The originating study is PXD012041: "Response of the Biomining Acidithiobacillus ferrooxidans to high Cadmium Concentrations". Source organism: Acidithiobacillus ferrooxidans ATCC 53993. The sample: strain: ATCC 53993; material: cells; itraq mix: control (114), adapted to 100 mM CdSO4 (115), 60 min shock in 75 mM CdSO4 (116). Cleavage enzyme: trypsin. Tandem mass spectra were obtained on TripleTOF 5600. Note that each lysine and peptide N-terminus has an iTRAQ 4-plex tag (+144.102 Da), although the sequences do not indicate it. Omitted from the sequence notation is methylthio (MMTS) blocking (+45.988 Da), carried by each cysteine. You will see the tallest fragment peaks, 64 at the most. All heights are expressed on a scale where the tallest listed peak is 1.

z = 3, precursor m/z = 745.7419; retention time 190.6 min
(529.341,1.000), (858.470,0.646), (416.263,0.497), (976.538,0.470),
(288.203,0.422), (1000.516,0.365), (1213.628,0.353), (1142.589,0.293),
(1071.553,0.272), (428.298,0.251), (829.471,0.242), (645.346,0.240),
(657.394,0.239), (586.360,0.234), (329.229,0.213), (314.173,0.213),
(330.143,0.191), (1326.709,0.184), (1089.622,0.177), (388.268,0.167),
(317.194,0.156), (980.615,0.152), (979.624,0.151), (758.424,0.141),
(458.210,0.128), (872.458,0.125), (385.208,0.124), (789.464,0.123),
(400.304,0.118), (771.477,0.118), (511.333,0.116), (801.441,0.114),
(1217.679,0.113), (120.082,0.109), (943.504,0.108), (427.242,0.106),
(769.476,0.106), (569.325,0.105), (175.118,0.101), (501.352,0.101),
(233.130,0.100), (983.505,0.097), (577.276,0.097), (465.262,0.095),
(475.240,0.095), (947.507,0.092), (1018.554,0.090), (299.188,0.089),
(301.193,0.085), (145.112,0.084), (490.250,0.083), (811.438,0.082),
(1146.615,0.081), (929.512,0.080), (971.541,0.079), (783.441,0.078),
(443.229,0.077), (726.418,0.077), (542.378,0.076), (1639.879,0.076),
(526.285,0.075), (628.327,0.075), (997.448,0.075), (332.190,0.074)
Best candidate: TAVLPYSAAQIFALIEDIR
Reliability: 99%
Monoisotopic mass: 2234.2433 Da
Mass error: -17.6 ppm
Explained intensity: 49%
Backbone bonds with an ion: 13 of 18
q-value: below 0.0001
Taxon: Acidithiobacillus ferrooxidans
Neutral mass: 2234.204 Da
Stretches of unproven order: T1-A2, P5-Y6, S7-A8, I15-D17
Labelled peaks:
mz,ion
529.341,b4
858.470,b7-H2O
416.263,b3
976.538,y8
288.203,y2
829.471,y7
645.346,y5
314.173,y5-H2O++
1089.622,y9
388.268,a3
317.194,b2
758.424,y6
789.464,b6
511.333,b4-H2O
1217.679,y10
120.082,F immonium
175.118,y1
947.507,b8
1018.554,b9
299.188,b2-H2O
1146.615,b10
929.512,b8-H2O
628.327,y5-NH3